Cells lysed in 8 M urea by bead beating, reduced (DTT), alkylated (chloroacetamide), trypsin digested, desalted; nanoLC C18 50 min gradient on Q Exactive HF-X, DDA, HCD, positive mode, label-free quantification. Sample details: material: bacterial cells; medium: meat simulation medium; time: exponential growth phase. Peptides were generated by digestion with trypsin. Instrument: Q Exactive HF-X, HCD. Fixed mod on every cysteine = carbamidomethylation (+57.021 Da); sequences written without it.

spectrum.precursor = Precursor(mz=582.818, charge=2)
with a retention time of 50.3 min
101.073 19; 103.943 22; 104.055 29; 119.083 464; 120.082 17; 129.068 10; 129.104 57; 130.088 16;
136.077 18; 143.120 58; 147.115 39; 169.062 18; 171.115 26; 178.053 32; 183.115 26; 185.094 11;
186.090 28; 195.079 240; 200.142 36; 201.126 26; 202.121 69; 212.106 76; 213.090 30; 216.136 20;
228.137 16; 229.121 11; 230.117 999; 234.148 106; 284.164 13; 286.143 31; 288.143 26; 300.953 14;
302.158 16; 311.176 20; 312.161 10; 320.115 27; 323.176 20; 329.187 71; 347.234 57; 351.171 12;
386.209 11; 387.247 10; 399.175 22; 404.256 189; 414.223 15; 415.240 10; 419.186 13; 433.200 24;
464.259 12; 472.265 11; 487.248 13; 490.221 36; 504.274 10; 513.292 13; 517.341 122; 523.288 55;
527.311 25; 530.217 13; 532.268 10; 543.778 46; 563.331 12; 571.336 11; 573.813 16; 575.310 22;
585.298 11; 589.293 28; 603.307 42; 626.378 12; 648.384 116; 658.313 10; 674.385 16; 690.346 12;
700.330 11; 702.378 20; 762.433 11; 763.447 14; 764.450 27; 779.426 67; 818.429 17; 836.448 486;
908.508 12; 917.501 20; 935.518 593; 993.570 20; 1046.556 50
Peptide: TQVGMMLGLSK (0.99)
PTMs: none | Share of listed intensity explained: 71% | Backbone bonds with an ion: 9 of 10 | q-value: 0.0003 | Order not fixed by the main ion series: T1-Q2
What each peak is: 101.073 = immonium Q, 104.055 = immonium M, 129.104 = y1-H2O, 130.088 = y1-NH3, 143.120 = internal-LG-CO, 147.115 = y1, 171.115 = internal-LG, 183.115 = internal-LS-H2O, 200.142 = internal-QV-CO, 201.126 = internal-LS, 202.121 = a2, 212.106 = b2-H2O, 213.090 = b2-NH3, 216.136 = y2-H2O, 228.137 = internal-QV, 230.117 = b2, 234.148 = y2, 288.143 = internal-VGM, 302.158 = internal-MLG, 311.176 = b3-H2O, 312.161 = b3-NH3, 320.115 = internal-GMM, 329.187 = b3, 347.234 = y3, 386.209 = b4, 404.256 = y4, 415.240 = internal-MLGL, 419.186 = internal-VGMM, 433.200 = internal-GMML, 517.341 = y5, 523.288 = y10-H2O^2, 573.813 = parent-H2O^2, 648.384 = y6, 779.426 = y7, 836.448 = y8, 917.501 = y9-H2O, 935.518 = y9, 1046.556 = y10-NH3